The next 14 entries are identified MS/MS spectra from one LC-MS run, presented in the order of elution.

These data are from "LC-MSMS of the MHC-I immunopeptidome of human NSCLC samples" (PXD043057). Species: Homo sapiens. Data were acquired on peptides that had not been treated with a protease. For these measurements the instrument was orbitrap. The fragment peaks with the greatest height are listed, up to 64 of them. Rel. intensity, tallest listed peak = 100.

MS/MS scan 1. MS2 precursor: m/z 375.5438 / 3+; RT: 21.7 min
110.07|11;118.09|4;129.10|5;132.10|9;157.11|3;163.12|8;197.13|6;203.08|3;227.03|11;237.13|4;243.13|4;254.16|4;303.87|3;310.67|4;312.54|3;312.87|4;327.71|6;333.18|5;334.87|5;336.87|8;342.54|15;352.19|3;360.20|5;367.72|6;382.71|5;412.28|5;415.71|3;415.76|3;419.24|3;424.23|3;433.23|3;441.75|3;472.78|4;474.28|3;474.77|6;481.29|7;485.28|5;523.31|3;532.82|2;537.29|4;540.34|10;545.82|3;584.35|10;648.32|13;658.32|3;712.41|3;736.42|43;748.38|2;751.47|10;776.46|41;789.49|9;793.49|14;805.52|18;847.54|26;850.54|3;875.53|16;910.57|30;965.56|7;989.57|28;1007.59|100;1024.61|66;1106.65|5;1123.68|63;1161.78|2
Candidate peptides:
  HRKDQVTQL, probability 90%
Calculated mass: 1123.6098 Da
Cleavages seen: 5 of 8
Protein match: Progesterone-induced-blocking factor 1 (PIBF1, Q8WXW3)
Organism: Homo sapiens
Measured neutral mass: 1123.610 Da
Order not fixed by the main ion series: H1-D4
Fragment annotation: imm(H) at 110.07; y1 at 132.10; y2-NH3 at 243.13; b5(2+) at 333.18; b6(2+) at 382.71; b7-H2O(2+) at 424.23; b7(2+) at 433.23; y8-H2O(2+) at 485.28; b4 at 537.29; b5-NH3 at 648.32
Apparently also in the isolation window: RRVQPRVNV [z=3] - y1 at 118.09; b3 at 412.28; b4 at 540.34; y5 at 584.35; y6 at 712.41; b6 at 793.49

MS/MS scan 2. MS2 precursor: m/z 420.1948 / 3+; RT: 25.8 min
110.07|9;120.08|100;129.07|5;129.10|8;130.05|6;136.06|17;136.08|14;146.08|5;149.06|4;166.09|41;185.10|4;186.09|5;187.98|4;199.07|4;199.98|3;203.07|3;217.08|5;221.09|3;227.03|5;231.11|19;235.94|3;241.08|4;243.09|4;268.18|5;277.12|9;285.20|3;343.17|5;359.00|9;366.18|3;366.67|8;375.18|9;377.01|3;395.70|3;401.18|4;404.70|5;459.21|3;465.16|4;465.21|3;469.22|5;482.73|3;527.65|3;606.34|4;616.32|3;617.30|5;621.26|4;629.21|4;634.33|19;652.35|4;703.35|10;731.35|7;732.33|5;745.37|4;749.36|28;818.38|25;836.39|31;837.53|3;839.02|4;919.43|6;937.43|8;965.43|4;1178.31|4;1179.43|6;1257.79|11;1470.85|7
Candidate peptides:
  KRYGEDSEQF, probability 99%
Calculated mass: 1257.5626 Da
Cleavages seen: 6 of 9
Protein match: Renin receptor (ATP6AP2, O75787)
Organism: Homo sapiens
Measured neutral mass: 1257.563 Da
Order not fixed by the main ion series: K1-R2, Y3-E5
Fragment annotation: imm(F) at 120.08; imm(Y) at 136.08; y1 at 166.09; int SE-H2O at 199.07; int DS at 203.07; int SE at 217.08; int YG at 221.09; b2-NH3 at 268.18; y2-NH3 at 277.12; b2 at 285.20; b6-H2O(2+) at 366.18; b6-NH3(2+) at 366.67; b6(2+) at 375.18; int YGED at 465.16; a5 at 606.34; b5-H2O at 616.32; b5-NH3 at 617.30; b5 at 634.33; b6-H2O at 731.35; b6-NH3 at 732.33; b6 at 749.36; b7-H2O at 818.38; b7 at 836.39; a8 at 937.43; b8 at 965.43

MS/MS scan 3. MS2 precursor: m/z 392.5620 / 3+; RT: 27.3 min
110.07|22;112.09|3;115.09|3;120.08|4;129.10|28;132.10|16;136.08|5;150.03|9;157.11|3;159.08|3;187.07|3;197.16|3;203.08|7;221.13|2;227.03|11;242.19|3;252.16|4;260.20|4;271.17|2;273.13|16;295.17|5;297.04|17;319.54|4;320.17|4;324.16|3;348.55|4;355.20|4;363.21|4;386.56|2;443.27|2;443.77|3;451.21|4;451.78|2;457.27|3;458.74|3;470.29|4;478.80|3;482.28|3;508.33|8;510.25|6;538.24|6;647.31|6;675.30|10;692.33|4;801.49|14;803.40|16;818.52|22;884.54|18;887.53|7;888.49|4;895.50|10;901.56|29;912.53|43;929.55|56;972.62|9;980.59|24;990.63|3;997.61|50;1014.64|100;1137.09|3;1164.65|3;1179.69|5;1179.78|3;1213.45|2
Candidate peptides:
  RYMSHKLKI, probability 90%
Calculated mass: 1174.6645 Da
Cleavages seen: 7 of 8
Protein match: Guanylate-binding protein 3 (GBP3, Q9H0R5)
Organism: Homo sapiens
Measured neutral mass: 1174.664 Da
Order not fixed by the main ion series: R1-Y2
Fragment annotation: imm(H) at 110.07; imm(R-NH3) at 112.09; y1 at 132.10; imm(Y) at 136.08; y2-H2O at 242.19; y2 at 260.20; b2 at 320.17; precursor-H2O(3+) at 386.56; b3 at 451.21; b7(2+) at 458.74; a4 at 510.25; b4 at 538.24; a5 at 647.31; b5 at 675.30; b6 at 803.40

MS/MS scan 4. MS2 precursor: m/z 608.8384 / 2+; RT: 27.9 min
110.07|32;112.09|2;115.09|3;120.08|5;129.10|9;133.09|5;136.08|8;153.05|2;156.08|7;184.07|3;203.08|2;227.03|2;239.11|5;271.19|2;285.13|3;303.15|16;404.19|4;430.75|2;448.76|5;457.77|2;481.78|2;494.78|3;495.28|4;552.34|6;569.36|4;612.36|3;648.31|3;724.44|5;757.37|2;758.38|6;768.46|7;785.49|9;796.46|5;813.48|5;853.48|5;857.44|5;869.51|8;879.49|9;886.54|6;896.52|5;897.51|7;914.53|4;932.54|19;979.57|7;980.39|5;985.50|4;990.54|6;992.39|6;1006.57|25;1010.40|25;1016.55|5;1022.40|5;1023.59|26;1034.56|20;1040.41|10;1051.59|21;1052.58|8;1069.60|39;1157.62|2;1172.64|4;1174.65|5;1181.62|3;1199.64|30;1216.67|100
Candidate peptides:
  RRKQPFTHF, probability 99%
Calculated mass: 1215.6625 Da
Cleavages seen: 4 of 8
Protein match: Activating signal cointegrator 1 complex subunit 1 (ASCC1, Q8N9N2)
Organism: Homo sapiens
Measured neutral mass: 1215.662 Da
Order not fixed by the main ion series: R1-Q4, P5-F6
Fragment annotation: imm(H) at 110.07; imm(R-NH3) at 112.09; imm(F) at 120.08; y2-H2O at 285.13; y2 at 303.15; y3 at 404.19; b7-H2O(2+) at 448.76; b7(2+) at 457.77; b4-NH3 at 552.34; b4 at 569.36; y5 at 648.31; a6 at 785.49; b6-NH3 at 796.46; b6 at 813.48; a7 at 886.54; b7-H2O at 896.52; b7-NH3 at 897.51; b7 at 914.53; a8 at 1023.59; b8-NH3 at 1034.56; b8 at 1051.59; precursor at 1216.67

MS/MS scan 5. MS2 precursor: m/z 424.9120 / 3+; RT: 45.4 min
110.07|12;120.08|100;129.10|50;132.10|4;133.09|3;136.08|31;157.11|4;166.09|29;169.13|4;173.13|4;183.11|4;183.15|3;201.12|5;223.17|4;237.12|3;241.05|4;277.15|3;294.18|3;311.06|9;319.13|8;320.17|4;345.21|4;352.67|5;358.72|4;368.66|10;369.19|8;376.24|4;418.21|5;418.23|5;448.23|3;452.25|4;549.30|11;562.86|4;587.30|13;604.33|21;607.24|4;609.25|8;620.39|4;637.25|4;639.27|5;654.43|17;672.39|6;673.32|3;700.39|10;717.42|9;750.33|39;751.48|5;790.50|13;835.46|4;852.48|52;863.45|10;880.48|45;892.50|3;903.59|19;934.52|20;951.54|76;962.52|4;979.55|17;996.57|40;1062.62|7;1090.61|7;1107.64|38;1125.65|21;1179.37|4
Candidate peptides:
  RYQRLYVKF, probability 99%
Calculated mass: 1271.7139 Da
Cleavages seen: 7 of 8
Protein match: Proline-rich protein 12 (PRR12, Q9ULL5)
Organism: Homo sapiens
Measured neutral mass: 1271.714 Da
Order not fixed by the main ion series: R1-Y2
Fragment annotation: imm(F) at 120.08; imm(Y) at 136.08; y1 at 166.09; y2-NH3 at 277.15; y2 at 294.18; b2 at 320.17; b3 at 448.23; b4-NH3 at 587.30; b4 at 604.33; b5-NH3 at 700.39; b5 at 717.42; a6 at 852.48; b6-NH3 at 863.45; b6 at 880.48; b7-NH3 at 962.52; b7 at 979.55; b8-NH3 at 1090.61; b8 at 1107.64

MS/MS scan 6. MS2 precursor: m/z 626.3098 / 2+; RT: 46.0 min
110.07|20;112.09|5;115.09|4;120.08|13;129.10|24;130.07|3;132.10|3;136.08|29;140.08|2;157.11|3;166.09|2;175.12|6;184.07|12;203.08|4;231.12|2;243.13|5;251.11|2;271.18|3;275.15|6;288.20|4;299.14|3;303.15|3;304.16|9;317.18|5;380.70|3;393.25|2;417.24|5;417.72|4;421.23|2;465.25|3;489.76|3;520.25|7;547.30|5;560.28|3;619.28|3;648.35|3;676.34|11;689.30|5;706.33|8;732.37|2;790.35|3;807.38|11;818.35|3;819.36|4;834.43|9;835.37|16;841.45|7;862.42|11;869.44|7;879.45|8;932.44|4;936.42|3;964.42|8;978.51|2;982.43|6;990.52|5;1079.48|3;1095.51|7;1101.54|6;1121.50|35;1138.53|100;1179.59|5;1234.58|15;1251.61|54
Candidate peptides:
  RYAEWEERI, probability 99%
Calculated mass: 1250.6044 Da
Cleavages seen: 7 of 8
Protein match: Non-lysosomal glucosylceramidase (GBA2, Q9HCG7)
Organism: Homo sapiens
Measured neutral mass: 1250.605 Da
Order not fixed by the main ion series: A3-E4
Fragment annotation: imm(R-NH3) at 112.09; y1 at 132.10; imm(Y) at 136.08; y2-NH3 at 271.18; y2 at 288.20; b2-NH3 at 303.15; y3 at 417.24; b4 at 520.25; b5-NH3 at 689.30; b5 at 706.33; y5 at 732.37; a6 at 807.38; b6-NH3 at 818.35; b6 at 835.37; y7 at 932.44; a7 at 936.42; b7 at 964.42; y8 at 1095.51; precursor at 1251.61

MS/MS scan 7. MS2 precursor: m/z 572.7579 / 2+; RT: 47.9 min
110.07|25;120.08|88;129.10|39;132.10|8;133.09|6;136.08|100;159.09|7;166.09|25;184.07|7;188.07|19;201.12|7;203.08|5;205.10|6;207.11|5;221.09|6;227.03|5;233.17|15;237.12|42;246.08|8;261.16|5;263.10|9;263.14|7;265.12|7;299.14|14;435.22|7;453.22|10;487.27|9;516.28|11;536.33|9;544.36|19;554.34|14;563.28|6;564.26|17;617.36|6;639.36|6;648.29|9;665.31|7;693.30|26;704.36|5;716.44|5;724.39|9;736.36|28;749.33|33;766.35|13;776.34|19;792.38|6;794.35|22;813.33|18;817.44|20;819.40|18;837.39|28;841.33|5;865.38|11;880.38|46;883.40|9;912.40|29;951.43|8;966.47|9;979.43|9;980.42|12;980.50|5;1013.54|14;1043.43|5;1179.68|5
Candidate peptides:
  RFMEETANF, probability 99%
Calculated mass: 1143.5019 Da
Cleavages seen: 6 of 8
Protein match: Serine/threonine-protein kinase ATR (ATR, Q13535)
Organism: Homo sapiens
Measured neutral mass: 1143.501 Da
Order not fixed by the main ion series: R1-M3
Fragment annotation: imm(F) at 120.08; y1 at 166.09; y2-NH3 at 263.10; b3 at 435.22; b4 at 564.26; a5 at 665.31; b5 at 693.30; a6 at 766.35; b6-H2O at 776.34; b6 at 794.35; a7 at 837.39; b7 at 865.38; a8 at 951.43; b8 at 979.43

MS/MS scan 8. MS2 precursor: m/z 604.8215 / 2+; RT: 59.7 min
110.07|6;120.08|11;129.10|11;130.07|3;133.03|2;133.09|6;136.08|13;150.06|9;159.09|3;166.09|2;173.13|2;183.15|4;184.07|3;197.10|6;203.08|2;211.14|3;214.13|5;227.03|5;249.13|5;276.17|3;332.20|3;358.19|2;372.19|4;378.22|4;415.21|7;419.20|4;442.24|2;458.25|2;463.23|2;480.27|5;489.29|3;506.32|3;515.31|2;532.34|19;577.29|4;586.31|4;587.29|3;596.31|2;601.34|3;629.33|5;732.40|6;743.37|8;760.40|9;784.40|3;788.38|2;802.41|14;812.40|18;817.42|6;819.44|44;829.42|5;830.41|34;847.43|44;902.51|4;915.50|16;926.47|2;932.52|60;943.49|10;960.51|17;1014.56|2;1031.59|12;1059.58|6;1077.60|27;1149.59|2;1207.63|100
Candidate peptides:
  RRFWNSIVM, probability 99%
Calculated mass: 1207.6284 Da
Cleavages seen: 4 of 8
Protein match: Coiled-coil-helix-coiled-coil-helix domain-containing protein 7 (CHCHD7, Q9BUK0)
Organism: Homo sapiens
Measured neutral mass: 1207.628 Da
Order not fixed by the main ion series: R1-N5
Fragment annotation: imm(F) at 120.08; y1 at 150.06; imm(W) at 159.09; y2 at 249.13; b5-NH3(2+) at 372.19; b6-H2O(2+) at 415.21; precursor-NH3(2+) at 596.31; b4-NH3 at 629.33; a5 at 732.40; b5-NH3 at 743.37; b5 at 760.40; a6 at 819.44; b6-H2O at 829.42; b6-NH3 at 830.41; b6 at 847.43; a7 at 932.52; b7-NH3 at 943.49; b7 at 960.51; a8 at 1031.59; b8 at 1059.58

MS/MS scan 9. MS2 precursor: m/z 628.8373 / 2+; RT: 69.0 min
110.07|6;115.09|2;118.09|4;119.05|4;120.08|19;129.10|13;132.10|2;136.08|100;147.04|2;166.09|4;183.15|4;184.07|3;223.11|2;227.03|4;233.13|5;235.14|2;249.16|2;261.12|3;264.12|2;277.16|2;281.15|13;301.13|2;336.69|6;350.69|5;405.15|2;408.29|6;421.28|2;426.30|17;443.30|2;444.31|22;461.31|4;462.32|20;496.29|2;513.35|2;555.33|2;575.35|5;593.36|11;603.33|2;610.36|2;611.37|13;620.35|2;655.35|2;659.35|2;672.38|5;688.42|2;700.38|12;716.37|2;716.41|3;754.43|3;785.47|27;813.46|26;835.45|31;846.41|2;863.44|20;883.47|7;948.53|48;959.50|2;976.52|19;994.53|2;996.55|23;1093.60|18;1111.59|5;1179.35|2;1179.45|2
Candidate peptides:
  YPLERGFIYV, probability 99%
Calculated mass: 1255.6601 Da
Cleavages seen: 9 of 9
Protein match: FACT complex subunit SSRP1 (SSRP1, Q08945)
Organism: Homo sapiens
Measured neutral mass: 1255.660 Da
Order not fixed by the main ion series: none
Fragment annotation: y1 at 118.09; imm(F) at 120.08; imm(Y) at 136.08; a2 at 233.13; int IY-CO at 249.16; b2 at 261.12; int IY at 277.16; y2 at 281.15; int PLER at 496.29; b5 at 659.35; int PLERGF at 700.38; b6 at 716.37; y6 at 754.43; a7 at 835.45; b7-NH3 at 846.41; b7 at 863.44; y7 at 883.47; a8 at 948.53; b8-NH3 at 959.50; b8 at 976.52; y8 at 996.55; y9 at 1093.60

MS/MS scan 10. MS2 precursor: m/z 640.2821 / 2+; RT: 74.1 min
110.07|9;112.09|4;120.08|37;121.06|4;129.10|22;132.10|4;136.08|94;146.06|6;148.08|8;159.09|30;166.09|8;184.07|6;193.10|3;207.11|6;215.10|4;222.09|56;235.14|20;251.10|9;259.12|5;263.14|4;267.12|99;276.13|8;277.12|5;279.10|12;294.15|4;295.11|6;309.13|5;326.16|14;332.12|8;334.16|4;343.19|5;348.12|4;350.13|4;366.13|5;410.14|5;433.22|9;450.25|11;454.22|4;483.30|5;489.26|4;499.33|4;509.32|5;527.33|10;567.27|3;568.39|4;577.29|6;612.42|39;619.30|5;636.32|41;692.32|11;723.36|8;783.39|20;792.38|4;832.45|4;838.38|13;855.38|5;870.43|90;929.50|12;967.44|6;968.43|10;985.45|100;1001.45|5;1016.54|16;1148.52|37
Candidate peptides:
  MYDSFWRQF, probability 99%
Calculated mass: 1278.5492 Da
Cleavages seen: 8 of 8
Protein match: Sestrin-1 (SESN1, Q9Y6P5)
Organism: Homo sapiens
Measured neutral mass: 1278.550 Da
Order not fixed by the main ion series: none
Fragment annotation: imm(R-NH3) at 112.09; imm(F) at 120.08; imm(Y) at 136.08; y1-H2O at 148.08; imm(W) at 159.09; y1 at 166.09; int YD-CO at 251.10; a2 at 267.12; y2-H2O at 276.13; y2-NH3 at 277.12; int YD at 279.10; y2 at 294.15; b2 at 295.11; int DSF-H2O at 332.12; int FW at 334.16; int WR at 343.19; int YDS-H2O at 348.12; int DSF at 350.13; int YDS at 366.13; b3 at 410.14; y3-NH3 at 433.22; y3 at 450.25; int SFWR at 577.29; y4-NH3 at 619.30; y4 at 636.32; y5 at 783.39; y6 at 870.43; y7-H2O at 967.44; y7 at 985.45; y8 at 1148.52

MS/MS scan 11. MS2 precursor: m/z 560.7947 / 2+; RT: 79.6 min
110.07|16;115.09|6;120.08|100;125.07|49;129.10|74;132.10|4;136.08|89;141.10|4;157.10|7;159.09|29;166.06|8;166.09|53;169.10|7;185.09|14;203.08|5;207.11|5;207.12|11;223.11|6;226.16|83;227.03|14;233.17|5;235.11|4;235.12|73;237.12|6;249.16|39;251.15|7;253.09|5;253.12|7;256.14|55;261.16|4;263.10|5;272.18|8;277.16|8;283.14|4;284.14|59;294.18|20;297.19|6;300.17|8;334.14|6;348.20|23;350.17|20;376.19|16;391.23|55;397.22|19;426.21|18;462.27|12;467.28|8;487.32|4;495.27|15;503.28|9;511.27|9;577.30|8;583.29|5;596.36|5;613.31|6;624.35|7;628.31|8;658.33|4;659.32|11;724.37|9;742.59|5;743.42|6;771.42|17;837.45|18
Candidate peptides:
  PWLFDAPKF, probability 99%
Calculated mass: 1119.5753 Da
Cleavages seen: 7 of 8
Protein match: Uridine diphosphate glucose pyrophosphatase NUDT22 (NUDT22, Q9BRQ3)
Organism: Homo sapiens
Measured neutral mass: 1119.575 Da
Order not fixed by the main ion series: P1-W2
Fragment annotation: imm(F) at 120.08; imm(W) at 159.09; y1 at 166.09; a2 at 256.14; y2-NH3 at 277.16; b2 at 284.14; y2 at 294.18; int APK at 297.19; int FDA at 334.14; int LFD at 376.19; y3 at 391.23; b3 at 397.22; y4 at 462.27; y5 at 577.30; b5 at 659.32; y6 at 724.37; y7 at 837.45

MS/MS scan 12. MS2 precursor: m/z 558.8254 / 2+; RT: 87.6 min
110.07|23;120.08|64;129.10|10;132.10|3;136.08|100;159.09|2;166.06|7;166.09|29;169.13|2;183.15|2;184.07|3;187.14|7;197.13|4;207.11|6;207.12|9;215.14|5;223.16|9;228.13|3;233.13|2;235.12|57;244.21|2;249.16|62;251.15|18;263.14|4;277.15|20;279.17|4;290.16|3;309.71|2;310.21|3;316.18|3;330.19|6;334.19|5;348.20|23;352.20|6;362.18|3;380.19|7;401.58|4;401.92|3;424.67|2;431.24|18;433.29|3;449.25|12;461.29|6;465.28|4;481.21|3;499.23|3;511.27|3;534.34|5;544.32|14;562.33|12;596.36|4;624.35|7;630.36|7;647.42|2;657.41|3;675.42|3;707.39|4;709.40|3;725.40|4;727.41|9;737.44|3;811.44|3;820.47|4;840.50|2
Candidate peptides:
  LYLPHLTLF, probability 98%
Calculated mass: 1115.6379 Da
Cleavages seen: 7 of 8
Protein match: Protein CLN8 (CLN8, Q9UBY8)
Organism: Homo sapiens
Measured neutral mass: 1115.636 Da
Order not fixed by the main ion series: L1-Y2
Fragment annotation: imm(H) at 110.07; imm(F) at 120.08; imm(Y) at 136.08; y1 at 166.09; int LT-CO at 187.14; int LT-H2O at 197.13; int PH-CO at 207.12; int LT at 215.14; int PH at 235.12; a2 at 249.16; b2 at 277.15; y2 at 279.17; int LPH at 348.20; int LPHL at 461.29; int HLTL at 465.28; int YLPH at 511.27; a5 at 596.36; b5 at 624.35; y5 at 630.36; y6-H2O at 709.40; y6 at 727.41; b6 at 737.44; b7-H2O at 820.47; y7 at 840.50
Apparently also in the isolation window: LHTPIYLFL [z=2] - y1 at 132.10; b2 at 251.15; b3 at 352.20; b4 at 449.25; b5 at 562.33; b6 at 725.40

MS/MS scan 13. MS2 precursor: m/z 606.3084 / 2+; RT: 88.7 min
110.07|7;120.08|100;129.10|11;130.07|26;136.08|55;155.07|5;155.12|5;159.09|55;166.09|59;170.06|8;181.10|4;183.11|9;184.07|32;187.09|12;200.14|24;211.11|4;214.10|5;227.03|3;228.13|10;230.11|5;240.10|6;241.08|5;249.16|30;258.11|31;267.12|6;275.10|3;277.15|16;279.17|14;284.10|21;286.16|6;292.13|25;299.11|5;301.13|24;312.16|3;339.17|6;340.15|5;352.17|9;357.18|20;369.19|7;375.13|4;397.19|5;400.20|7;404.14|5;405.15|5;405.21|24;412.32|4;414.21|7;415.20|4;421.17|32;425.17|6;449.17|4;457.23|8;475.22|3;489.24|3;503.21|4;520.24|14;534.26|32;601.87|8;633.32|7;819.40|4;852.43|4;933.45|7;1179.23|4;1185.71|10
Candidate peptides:
  IYQEVWNLF, probability 99%
Calculated mass: 1210.6023 Da
Cleavages seen: 7 of 8
Protein match: Phosphatidylinositol 4-kinase alpha (PI4KA, P42356)
Organism: Homo sapiens
Measured neutral mass: 1210.602 Da
Order not fixed by the main ion series: I1-Y2
Fragment annotation: imm(F) at 120.08; imm(Y) at 136.08; imm(W) at 159.09; y1 at 166.09; int NL-CO at 200.14; int NL at 228.13; int QE-CO at 230.11; int QE-H2O at 240.10; a2 at 249.16; int QE at 258.11; b2 at 277.15; y2 at 279.17; int VW at 286.16; int YQ at 292.13; int WN at 301.13; int QEV-H2O at 339.17; int QEV at 357.18; int EVW-H2O at 397.19; int VWN at 400.20; b3 at 405.21; int WNL at 414.21; int EVW at 415.20; int YQE at 421.17; int YQEV at 520.24; b4 at 534.26; b5 at 633.32; b6 at 819.40; b7 at 933.45

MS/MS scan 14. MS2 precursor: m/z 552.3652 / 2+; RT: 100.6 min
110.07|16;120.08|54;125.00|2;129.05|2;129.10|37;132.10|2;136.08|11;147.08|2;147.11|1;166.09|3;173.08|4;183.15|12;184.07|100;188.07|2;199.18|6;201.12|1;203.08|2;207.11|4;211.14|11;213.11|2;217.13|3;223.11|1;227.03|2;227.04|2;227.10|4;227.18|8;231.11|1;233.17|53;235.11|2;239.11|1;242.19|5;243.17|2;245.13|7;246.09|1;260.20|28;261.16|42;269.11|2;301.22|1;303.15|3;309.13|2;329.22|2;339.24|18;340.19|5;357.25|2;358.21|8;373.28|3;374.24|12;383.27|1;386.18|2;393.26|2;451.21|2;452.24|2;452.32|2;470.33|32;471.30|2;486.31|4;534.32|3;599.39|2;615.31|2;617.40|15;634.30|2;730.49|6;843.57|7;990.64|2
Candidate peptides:
  IFILFPLKL, probability 99%
Calculated mass: 1102.7154 Da
Cleavages seen: 8 of 8
Protein match: Cystinosin (CTNS, O60931)
Organism: Homo sapiens
Measured neutral mass: 1102.716 Da
Order not fixed by the main ion series: none
Fragment annotation: imm(F) at 120.08; y1 at 132.10; int PL-CO at 183.15; int IL-CO at 199.18; int PL at 211.14; int FP-CO at 217.13; int IL at 227.18; a2 at 233.17; y2-H2O at 242.19; y2-NH3 at 243.17; int FP at 245.13; y2 at 260.20; b2 at 261.16; int PLK at 339.24; int LFP at 358.21; y3 at 373.28; b3 at 374.24; y4-H2O at 452.32; y4 at 470.33; int ILFP at 471.30; int FPLK at 486.31; y5 at 617.40; y6 at 730.49; y7 at 843.57; y8 at 990.64